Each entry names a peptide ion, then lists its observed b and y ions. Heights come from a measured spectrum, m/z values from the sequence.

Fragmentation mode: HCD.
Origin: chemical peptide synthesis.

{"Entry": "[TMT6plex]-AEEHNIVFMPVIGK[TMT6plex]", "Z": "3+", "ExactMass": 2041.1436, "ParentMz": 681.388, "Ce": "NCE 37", "peakList": {"348.68": [300, "b4^2+"], "371.75": [20, "y5^2+"], "376.28": [90, "y1"], "405.70": [999, "b5^2+"], "430.25": [30, "b2"], "433.30": [240, "y2"], "462.24": [420, "b6^2+"], "511.78": [170, "b7^2+"], "546.38": [260, "y3"], "559.29": [110, "b3"], "585.31": [30, "b8^2+"], "645.45": [60, "y4"], "696.35": [90, "b4"], "742.50": [400, "y5"], "810.39": [70, "b5"], "873.54": [40, "y6"], "923.48": [30, "b6"], "1020.61": [50, "y7"], "1022.55": [30, "b7"], "1119.68": [10, "y8"], "1169.62": [20, "b8"]}}

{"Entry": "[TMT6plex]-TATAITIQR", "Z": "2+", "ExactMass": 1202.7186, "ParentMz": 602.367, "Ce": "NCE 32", "peakList": {"175.12": [999, "y1"], "303.18": [100, "y2"], "331.22": [410, "b1"], "402.26": [270, "b2"], "416.26": [70, "y3"], "503.30": [270, "b3"], "517.31": [140, "y4"], "574.34": [849, "b4"], "630.39": [140, "y5"], "687.42": [819, "b5"], "701.43": [210, "y6"], "788.47": [889, "b6"], "802.48": [330, "y7"], "873.52": [559, "y8"], "901.56": [260, "b7"], "1029.61": [290, "b8"]}}

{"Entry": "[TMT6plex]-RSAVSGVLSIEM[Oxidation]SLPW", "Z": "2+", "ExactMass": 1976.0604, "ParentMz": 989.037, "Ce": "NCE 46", "peakList": {"205.10": [310, "y1"], "302.15": [999, "y2"], "386.27": [170, "b1"], "500.31": [450, "b8^2+"], "543.83": [599, "b9^2+"], "544.34": [210, "b3"], "643.41": [110, "b4"], "664.89": [200, "b11^2+"], "787.46": [180, "b6"], "886.53": [310, "b7"], "1086.65": [230, "b9"]}}

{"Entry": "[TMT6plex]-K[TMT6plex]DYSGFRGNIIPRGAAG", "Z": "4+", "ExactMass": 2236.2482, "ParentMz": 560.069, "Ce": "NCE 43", "peakList": {"147.08": [240, "y2"], "264.65": [20, "y6^2+"], "294.22": [160, "b1^2+"], "351.73": [809, "b2^2+"], "431.24": [70, "y5"], "433.26": [100, "b3^2+"], "438.25": [50, "b7^3+"], "457.26": [20, "b8^3+"], "476.78": [140, "b4^2+"], "495.27": [320, "b9^3+"], "505.29": [420, "b5^2+"], "528.29": [999, "y6"], "532.97": [310, "b10^3+"], "570.66": [240, "b11^3+"], "578.82": [190, "b6^2+"], "587.43": [50, "b1"], "603.01": [70, "b12^3+"], "641.37": [380, "y7"], "643.36": [80, "y13^2+"], "686.88": [60, "y14^2+"], "702.46": [40, "b2"], "742.41": [140, "b9^2+"], "754.46": [150, "y8"], "768.41": [400, "y15^2+"], "798.95": [120, "b10^2+"], "825.92": [110, "y16^2+"], "855.49": [100, "b11^2+"], "925.52": [290, "y10"]}}

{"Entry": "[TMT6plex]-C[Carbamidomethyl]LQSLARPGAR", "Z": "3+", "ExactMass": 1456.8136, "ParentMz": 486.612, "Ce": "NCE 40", "peakList": {"175.12": [919, "y1"], "200.62": [70, "y4^2+"], "246.16": [40, "y2"], "278.67": [20, "y5^2+"], "303.18": [100, "y3"], "314.19": [50, "y6^2+"], "370.73": [40, "y7^2+"], "390.20": [539, "b1"], "400.23": [999, "y4"], "414.25": [50, "y8^2+"], "478.28": [70, "y9^2+"], "503.28": [390, "b2"], "529.80": [80, "b7^2+"], "534.82": [130, "y10^2+"], "556.33": [50, "y5"], "578.33": [20, "b8^2+"], "606.84": [90, "b9^2+"], "627.37": [20, "y6"], "631.34": [290, "b3"], "642.36": [100, "b10^2+"], "718.38": [380, "b4"], "740.45": [20, "y7"], "827.48": [40, "y8"], "831.46": [100, "b5"], "902.50": [60, "b6"], "955.54": [30, "y9"], "1068.63": [30, "y10"]}}

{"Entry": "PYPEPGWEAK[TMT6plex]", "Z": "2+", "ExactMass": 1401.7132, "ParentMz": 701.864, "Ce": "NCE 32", "peakList": {"261.12": [200, "b2"], "376.28": [180, "y1"], "447.31": [280, "y2"], "458.76": [999, "y6^2+"], "487.22": [60, "b4"], "571.81": [190, "y8^2+"], "576.36": [260, "y3"], "653.34": [130, "y9^2+"], "762.43": [110, "y4"], "819.46": [150, "y5"], "916.51": [989, "y6"], "1045.55": [100, "y7"], "1142.60": [340, "y8"]}}

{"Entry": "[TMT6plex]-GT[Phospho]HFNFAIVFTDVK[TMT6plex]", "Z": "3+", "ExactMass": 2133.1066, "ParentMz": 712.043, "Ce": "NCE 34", "peakList": {"303.14": [20, "b3^2+"], "376.28": [260, "y1"], "376.67": [20, "b4^2+"], "433.69": [330, "b5^2+"], "468.21": [10, "b2"], "475.34": [280, "y2"], "507.23": [659, "b6^2+"], "542.74": [999, "b7^2+"], "590.37": [200, "y3"], "599.29": [200, "b8^2+"], "605.26": [20, "b3"], "648.82": [20, "b9^2+"], "691.42": [260, "y4"], "752.33": [20, "b4"], "838.49": [270, "y5"], "866.38": [10, "b5"], "937.56": [150, "y6"], "1050.64": [40, "y7"], "1084.48": [40, "b7"], "1121.68": [20, "y8"], "1197.57": [20, "b8"]}}

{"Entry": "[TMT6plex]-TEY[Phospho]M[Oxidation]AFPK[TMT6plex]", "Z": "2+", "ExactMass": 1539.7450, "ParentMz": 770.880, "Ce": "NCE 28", "peakList": {"331.22": [120, "b1"], "376.28": [80, "y1"], "460.26": [130, "b2"], "473.33": [999, "y2"], "620.40": [100, "y3"], "691.43": [50, "y4"], "703.29": [60, "b3"], "850.33": [30, "b4"], "921.36": [50, "b5"], "1068.43": [250, "b6"], "1081.50": [40, "y6"], "1210.54": [20, "y7"]}}

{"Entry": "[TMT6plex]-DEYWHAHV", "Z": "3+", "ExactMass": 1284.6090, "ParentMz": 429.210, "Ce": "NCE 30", "peakList": {"118.09": [270, "y1"], "232.12": [320, "y4^2+"], "255.15": [709, "y2"], "325.16": [140, "y5^2+"], "326.18": [380, "y3"], "345.20": [330, "b1"], "406.70": [50, "y6^2+"], "463.24": [420, "y4"], "471.22": [20, "y7^2+"], "474.24": [999, "b2"], "480.72": [390, "b5^2+"], "516.24": [220, "b6^2+"], "584.77": [120, "b7^2+"], "637.30": [629, "b3"], "649.32": [100, "y5"], "823.38": [140, "b4"], "960.44": [60, "b5"], "1031.48": [100, "b6"]}}

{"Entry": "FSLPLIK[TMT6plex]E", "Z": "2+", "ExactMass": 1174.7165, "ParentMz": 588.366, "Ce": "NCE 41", "peakList": {"148.06": [20, "y1"], "235.11": [190, "b2"], "348.19": [20, "b3"], "366.25": [20, "y4^2+"], "414.77": [100, "y5^2+"], "445.24": [20, "b4"], "505.32": [999, "y2"], "618.40": [929, "y3"], "671.41": [20, "b6"], "731.49": [490, "y4"], "828.54": [689, "y5"], "941.62": [20, "y6"]}}

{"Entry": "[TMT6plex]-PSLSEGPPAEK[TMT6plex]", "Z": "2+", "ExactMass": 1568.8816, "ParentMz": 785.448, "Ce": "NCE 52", "peakList": {"327.22": [50, "b1"], "376.28": [380, "y1"], "414.26": [999, "b2"], "505.32": [170, "y2"], "527.34": [350, "b3"], "576.36": [90, "y3"], "614.37": [280, "b4"], "673.41": [210, "y4"], "743.41": [170, "b5"], "770.46": [60, "y5"], "800.44": [130, "b6"], "897.49": [40, "b7"]}}